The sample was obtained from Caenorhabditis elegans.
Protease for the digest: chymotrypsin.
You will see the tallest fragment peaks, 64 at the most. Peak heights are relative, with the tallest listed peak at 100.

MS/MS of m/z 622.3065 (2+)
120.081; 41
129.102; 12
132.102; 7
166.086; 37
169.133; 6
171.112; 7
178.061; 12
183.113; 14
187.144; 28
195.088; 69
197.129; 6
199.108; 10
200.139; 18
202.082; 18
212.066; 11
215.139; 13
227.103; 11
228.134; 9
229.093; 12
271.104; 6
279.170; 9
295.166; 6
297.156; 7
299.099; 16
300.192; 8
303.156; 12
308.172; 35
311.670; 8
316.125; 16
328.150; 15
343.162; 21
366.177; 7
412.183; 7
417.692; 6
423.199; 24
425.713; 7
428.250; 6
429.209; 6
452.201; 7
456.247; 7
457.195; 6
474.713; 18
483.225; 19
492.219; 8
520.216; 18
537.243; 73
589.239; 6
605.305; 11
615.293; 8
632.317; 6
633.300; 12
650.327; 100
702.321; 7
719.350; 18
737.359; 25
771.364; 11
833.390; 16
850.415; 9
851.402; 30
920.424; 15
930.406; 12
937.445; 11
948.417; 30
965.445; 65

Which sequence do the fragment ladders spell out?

A precursor at m/z 622.3065 with charge 2+ means a neutral mass of 1242.598 Da.

b ions read from the N-terminal end; the starting point is a proton (1.007):
b2 195.088: +194.081 = tentatively G + H, order unknown
b3 308.172: +113.084 = L/I
b4 423.199: +115.027 = D
b5 537.243: +114.044 = N
b6 650.327: +113.084 = L/I
b7 737.359: +87.032 = S
b8 851.402: +114.043 = N
b9 965.445: +114.043 = N
MH+ - H2O - last b ion: 260.15 = tentatively F + L/I, order unknown

That gives <194.081>LDNLSNN<260.15>; these steps do not settle the rest. Leu and Ile weigh the same, so both are written L.

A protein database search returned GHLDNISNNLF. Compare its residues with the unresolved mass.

194.081 = GH (calculated 194.080)
260.15 = LF (calculated 260.152)
Its calculated mass is 1242.599 Da, and the precursor gives 1242.598.

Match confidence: near certain
Peak identities:
120.081,F immonium
166.086,y1
195.088,b2
200.139,internal-NI-CO
202.082,internal-SN
228.134,internal-NI
229.093,internal-NN
279.170,y2
308.172,b3
316.125,internal-SNN
343.162,internal-LDN
366.177,internal-HLD
417.692,b8-NH3++
423.199,b4
429.209,internal-NISN
456.247,internal-LDNI
474.713,b9-NH3++
483.225,b9++
520.216,b5-NH3
537.243,b5
632.317,b6-H2O
633.300,b6-NH3
650.327,b6
719.350,b7-H2O
737.359,b7
833.390,b8-H2O
851.402,b8
937.445,a9
948.417,b9-NH3
965.445,b9